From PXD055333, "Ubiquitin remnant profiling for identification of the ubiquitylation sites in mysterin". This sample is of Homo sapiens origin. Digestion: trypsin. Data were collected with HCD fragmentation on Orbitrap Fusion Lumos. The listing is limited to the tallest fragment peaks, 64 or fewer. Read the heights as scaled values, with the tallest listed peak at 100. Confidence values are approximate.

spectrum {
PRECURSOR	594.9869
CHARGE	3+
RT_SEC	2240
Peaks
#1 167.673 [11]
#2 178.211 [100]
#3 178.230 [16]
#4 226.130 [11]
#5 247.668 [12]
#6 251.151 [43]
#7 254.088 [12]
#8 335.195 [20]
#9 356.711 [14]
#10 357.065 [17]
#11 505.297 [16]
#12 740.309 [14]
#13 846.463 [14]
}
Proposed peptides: {"LHAATSK(gg)NNNLAVTSK": 0.90}
Modified residues: a diglycine remnant of ubiquitin on K7; Chemical formula: C74H127N25O26; Calculated mass: 1781.9384 Da; Error: +0.3 ppm; From protein: V-type proton ATPase subunit C 1 (ATP6V1C1, P21283); Taxon: Homo sapiens; Residues whose order the peaks leave open: L1-H2, A3-N8, N9-L11, A12-V13, T14-K16
Annotation: 335.195: y3, 505.297: y5, 846.463: y8, 251.151: b2